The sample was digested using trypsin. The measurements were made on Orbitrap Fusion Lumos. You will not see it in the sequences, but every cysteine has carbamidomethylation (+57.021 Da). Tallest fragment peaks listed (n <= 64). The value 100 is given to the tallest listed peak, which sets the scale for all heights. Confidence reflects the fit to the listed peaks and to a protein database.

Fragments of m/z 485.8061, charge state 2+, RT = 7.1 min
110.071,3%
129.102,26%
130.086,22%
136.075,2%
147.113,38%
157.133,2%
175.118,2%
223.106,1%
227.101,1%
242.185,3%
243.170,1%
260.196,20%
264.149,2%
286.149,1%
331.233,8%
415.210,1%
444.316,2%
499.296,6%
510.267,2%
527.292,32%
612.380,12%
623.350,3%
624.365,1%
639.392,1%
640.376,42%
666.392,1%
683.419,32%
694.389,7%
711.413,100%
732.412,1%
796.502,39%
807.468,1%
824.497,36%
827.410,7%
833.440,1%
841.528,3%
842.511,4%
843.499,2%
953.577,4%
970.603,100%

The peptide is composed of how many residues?
Number of residues: 8.

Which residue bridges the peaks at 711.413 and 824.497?
The distance between the peaks is 113.084, which fits the residue mass of leucine or isoleucine (L/I), 113.084.

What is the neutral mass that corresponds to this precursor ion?
The neutral mass is 969.598 Da, from (m/z − 1.00728) × 2.

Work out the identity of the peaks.
mz,ion
147.113,y1 +K
260.196,y2 +L
331.233,y3 +A
444.316,y4 +L
286.149,b2 +RE
527.292,b4 +QL
264.149,b4^2+
640.376,b5 +L
711.413,b6 +A
824.497,b7 +L
129.102,y1-H2O
130.086,y1-NH3
242.185,y2-H2O
243.170,y2-NH3
510.267,b4-NH3
623.350,b5-NH3
694.389,b6-NH3
807.468,b7-NH3
499.296,a4
612.380,a5
683.419,a6
796.502,a7
970.603,parent

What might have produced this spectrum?
REQLLALK
Probability: 99%
Competing matches: nothing close

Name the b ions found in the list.
b2, b4, b5, b6 and b7.

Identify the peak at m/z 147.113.
Assignment for m/z 147.113: y1, i.e. the last residue (K), charge 1+.

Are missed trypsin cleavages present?
1 in total, after R1.